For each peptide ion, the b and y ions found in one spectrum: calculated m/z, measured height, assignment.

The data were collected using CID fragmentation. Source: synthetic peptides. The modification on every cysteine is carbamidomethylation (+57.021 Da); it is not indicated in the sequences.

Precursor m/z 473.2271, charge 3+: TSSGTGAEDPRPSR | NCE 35
[175.119, 1] y1
[189.087, 5] b2
[258.156, 1] y4 2+
[262.151, 1] y2
[276.119, 1] b3
[306.682, 100] y5 2+
[333.140, 1] b4
[359.204, 1] y3
[364.196, 1] y6 2+
[428.717, 1] y7 2+
[434.188, 1] b5
[464.236, 1] y8 2+
[491.210, 1] b6
[492.746, 7] y9 2+
[530.239, 1] b11 2+
[543.270, 3] y10 2+
[562.247, 1] b7
[571.781, 9] y11 2+
[612.358, 2] y5
[615.297, 56] y12 2+
[658.813, 3] y13 2+
[691.289, 1] b8
[727.385, 1] y6
[806.316, 15] b9
[903.369, 1] b10
[927.464, 1] y8

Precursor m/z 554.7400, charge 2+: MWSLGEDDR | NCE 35
[175.119, 2] y1
[290.146, 29] y2
[296.122, 1] y5 2+
[318.127, 47] b2
[396.180, 1] y7 2+
[405.159, 13] b3
[405.173, 13] y3
[489.220, 6] y8 2+
[518.243, 7] b4
[534.215, 6] y4
[575.265, 1] b5
[591.237, 41] y5
[704.307, 18] b6
[704.321, 18] y6
[791.353, 100] y7
[819.334, 6] b7
[934.361, 1] b8
[977.432, 10] y8

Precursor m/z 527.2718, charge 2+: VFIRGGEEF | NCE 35
[166.086, 22] y1
[247.144, 39] b2
[287.179, 1] b5 2+
[295.129, 6] y2
[360.228, 5] b3
[380.211, 3] b7 2+
[404.203, 3] y7 2+
[424.171, 2] y3
[444.732, 61] b8 2+
[477.738, 9] y8 2+
[481.193, 1] y4
[516.329, 23] b4
[538.214, 8] y5
[573.351, 2] b5
[630.372, 7] b6
[694.315, 24] y6
[759.415, 36] b7
[807.400, 100] y7
[888.457, 77] b8
[954.468, 8] y8

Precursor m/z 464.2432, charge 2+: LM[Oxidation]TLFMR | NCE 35
[175.119, 5] y1
[261.127, 31] b2
[306.159, 7] y2
[334.183, 3] y5 2+
[362.174, 9] b3
[407.701, 12] y6 2+
[453.228, 19] y3
[475.258, 4] b4
[566.312, 14] y4
[622.327, 2] b5
[667.360, 100] y5
[753.367, 4] b6
[814.395, 6] y6

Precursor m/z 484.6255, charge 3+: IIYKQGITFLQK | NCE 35
[147.113, 1] y1
[194.631, 1] y3 2+
[227.175, 7] b2
[268.166, 1] y4 2+
[275.171, 1] y2
[318.689, 1] y5 2+
[323.700, 1] b5 2+
[352.211, 1] b6 2+
[375.231, 1] y6 2+
[388.255, 1] y3
[390.239, 1] b3
[403.742, 1] y7 2+
[408.753, 3] b7 2+
[459.276, 2] b8 2+
[518.334, 1] b4
[531.819, 1] y9 2+
[532.811, 1] b9 2+
[535.324, 2] y4
[589.353, 1] b10 2+
[613.351, 100] y10 2+
[636.372, 7] y5
[646.392, 1] b5
[653.382, 1] b11 2+
[669.893, 11] y11 2+
[703.414, 1] b6
[749.456, 1] y6
[806.477, 1] y7
[816.498, 1] b7
[917.545, 1] b8
[934.536, 1] y8
[1062.631, 1] y9
[1064.614, 1] b9
[1177.698, 1] b10